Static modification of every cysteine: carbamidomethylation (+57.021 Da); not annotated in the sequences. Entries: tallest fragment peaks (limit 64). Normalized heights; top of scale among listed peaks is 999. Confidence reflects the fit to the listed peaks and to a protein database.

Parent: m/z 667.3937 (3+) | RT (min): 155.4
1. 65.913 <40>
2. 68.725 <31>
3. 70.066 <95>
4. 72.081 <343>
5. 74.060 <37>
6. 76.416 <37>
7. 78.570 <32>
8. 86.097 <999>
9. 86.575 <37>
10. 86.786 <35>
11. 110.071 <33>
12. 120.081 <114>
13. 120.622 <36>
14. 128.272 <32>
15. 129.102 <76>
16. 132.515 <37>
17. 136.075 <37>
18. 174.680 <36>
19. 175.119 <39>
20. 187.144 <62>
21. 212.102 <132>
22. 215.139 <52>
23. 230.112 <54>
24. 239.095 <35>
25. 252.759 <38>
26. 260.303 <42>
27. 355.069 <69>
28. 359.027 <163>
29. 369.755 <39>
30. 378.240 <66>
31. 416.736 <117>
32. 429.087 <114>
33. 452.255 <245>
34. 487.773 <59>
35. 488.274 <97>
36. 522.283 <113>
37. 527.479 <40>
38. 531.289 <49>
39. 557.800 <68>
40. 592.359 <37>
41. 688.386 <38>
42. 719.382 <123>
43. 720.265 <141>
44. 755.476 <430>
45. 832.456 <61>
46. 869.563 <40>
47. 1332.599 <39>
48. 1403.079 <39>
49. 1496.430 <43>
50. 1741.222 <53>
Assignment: RYAVASALAASALPSLVLAR
Probability correct: 90%
Next best: none in contention
PTMs: none | Formula: C90H154N26O25 | Error: +0.7 ppm | Explained intensity: 62% | Backbone bonds with an ion: 7 of 19 | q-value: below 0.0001 | Source protein: Large subunit ribosomal protein L4e (CNAG_04762, J9W0B1) | Species: Cryptococcus neoformans | Observed mass: 1999.159 Da | Order not shown by the fragments: R1-A7, A12-L13, P14-A19
Interpreted peaks: y1 = 175.119 | y7 = 755.476 | y7(2+) = 378.240 | b7 = 719.382 | b8(2+) = 416.736 | b9(2+) = 452.255 | b10(2+) = 487.773 | b11(2+) = 531.289 | b11-H2O(2+) = 522.283 | b12-H2O(2+) = 557.800 | ASA-H2O internal = 212.102 | ASA internal = 230.112 | imm. P = 70.066 | imm. V = 72.081 | imm. L/I = 86.097 | imm. Y = 136.075

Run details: Source species: Cryptococcus neoformans VNI. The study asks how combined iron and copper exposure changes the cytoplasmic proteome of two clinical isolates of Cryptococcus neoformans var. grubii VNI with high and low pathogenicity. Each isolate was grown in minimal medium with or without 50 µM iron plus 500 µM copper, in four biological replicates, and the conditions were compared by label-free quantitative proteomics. Sample details: strain: clinical isolate 2807 (VNI); material: cytoplasmic protein extract of yeast cells; medium: minimal medium. The digesting enzyme was trypsin. Measured on Q Exactive HF.